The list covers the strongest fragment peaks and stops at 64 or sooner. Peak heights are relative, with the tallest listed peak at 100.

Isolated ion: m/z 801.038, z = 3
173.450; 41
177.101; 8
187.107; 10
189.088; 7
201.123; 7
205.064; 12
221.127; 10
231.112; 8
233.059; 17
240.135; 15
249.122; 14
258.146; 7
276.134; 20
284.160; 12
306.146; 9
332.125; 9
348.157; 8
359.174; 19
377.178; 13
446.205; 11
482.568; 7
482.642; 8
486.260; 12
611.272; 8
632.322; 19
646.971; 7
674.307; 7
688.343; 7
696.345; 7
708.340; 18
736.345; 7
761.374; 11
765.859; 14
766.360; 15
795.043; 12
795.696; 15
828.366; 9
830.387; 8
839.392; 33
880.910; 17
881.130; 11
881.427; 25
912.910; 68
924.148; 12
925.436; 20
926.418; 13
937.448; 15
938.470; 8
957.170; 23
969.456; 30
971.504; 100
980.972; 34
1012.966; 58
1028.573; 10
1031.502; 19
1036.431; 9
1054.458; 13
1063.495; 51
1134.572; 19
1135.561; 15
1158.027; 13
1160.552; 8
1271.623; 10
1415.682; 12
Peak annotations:
632.322	y5
761.374	y6
971.504	y8
486.260	y8++
1134.572	y9
1271.623	y10
1415.682	y12
708.340	y12++
765.859	y13++
839.392	y14++
912.910	y15++
969.456	y16++
1012.966	y17++
276.134	b3
377.178	b4
1063.495	b19++
258.146	y2-H2O
830.387	y14-H2O++
880.910	y15-CH4SO++
937.448	y16-CH4SO++
980.972	y17-CH4SO++
359.174	b4-H2O
446.205	b5-H2O
1054.458	b19-H2O++
795.043	p-H2O+++
189.088	int. TS
201.123	int. SI
221.127	int. FT-CO
231.112	int. FT-H2O
249.122	int. FT
306.146	int. GFT
348.157	int. SIM(ox)
766.360	y13++ isotope
Peptide: AGFTSIM(ox)FDGSHYPIEENIEK
Confidence: almost certain, 99%
Alternatives: none found
PTMs: oxidation on M7
Formula: C107H157N25O36S
Theoretical neutral mass: 2400.0944 Da
Explained intensity: 64%
Cleavages seen: 13 of 20
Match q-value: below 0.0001
Source protein: Class II fructose-1,6-bisphosphate aldolase (fba, A0ABV1D1U6)
Protein positions: 97-117
Observed mass: 2400.092 Da

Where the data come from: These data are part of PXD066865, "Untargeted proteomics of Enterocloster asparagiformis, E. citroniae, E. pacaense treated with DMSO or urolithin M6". Sample details: material: cell lysate; treatment: vehicle (DMSO); time: 4 h. The proteins were cleaved with trypsin. The instrument in this experiment was Orbitrap Fusion.